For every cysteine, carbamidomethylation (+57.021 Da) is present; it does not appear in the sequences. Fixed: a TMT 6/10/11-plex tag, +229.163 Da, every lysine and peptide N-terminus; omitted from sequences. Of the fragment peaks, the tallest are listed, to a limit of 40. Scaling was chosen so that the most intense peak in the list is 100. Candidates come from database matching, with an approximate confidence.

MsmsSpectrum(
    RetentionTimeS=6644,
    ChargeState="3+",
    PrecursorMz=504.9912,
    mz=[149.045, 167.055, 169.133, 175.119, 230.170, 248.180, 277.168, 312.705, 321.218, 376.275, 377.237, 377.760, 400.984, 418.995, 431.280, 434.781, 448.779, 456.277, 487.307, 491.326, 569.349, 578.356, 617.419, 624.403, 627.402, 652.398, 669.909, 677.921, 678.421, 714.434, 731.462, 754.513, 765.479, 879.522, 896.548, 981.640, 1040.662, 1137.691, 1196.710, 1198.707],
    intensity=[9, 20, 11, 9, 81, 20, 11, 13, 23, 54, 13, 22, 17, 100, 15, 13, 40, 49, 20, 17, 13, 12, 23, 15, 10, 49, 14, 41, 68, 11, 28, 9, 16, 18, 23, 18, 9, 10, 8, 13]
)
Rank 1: SRPVINIQK
Reliability: 0.99
Modified residues: only the fixed ones | Formula: C62[13C]8H123N17[15N]2O17 | Calculated mass: 1511.9553 Da | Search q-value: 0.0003 | Protein's organism: Homo sapiens
Marked peaks:
230.170  tag ion
277.168  b3-NH3++
376.275  y1
448.779  b6++
456.277  b2-NH3
487.307  y2-NH3
569.349  b8++
617.419  y3
652.398  b4-NH3
714.434  y4-NH3
731.462  y4
765.479  b5-NH3
879.522  b6-NH3
896.548  b6
1040.662  y7
1137.691  b8

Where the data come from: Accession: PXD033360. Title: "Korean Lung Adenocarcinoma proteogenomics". Species of origin: Homo sapiens. Conditions of this sample: material: lung tissue; clinical group: never-smoker lung adenocarcinoma without EGFR or ALK alteration; extract: tryptic peptides, high-pH reversed-phase fraction, global proteome; fraction: 14. For digestion, trypsin was used. The peptide ions were fragmented by HCD; the mass spectrometer was Q Exactive.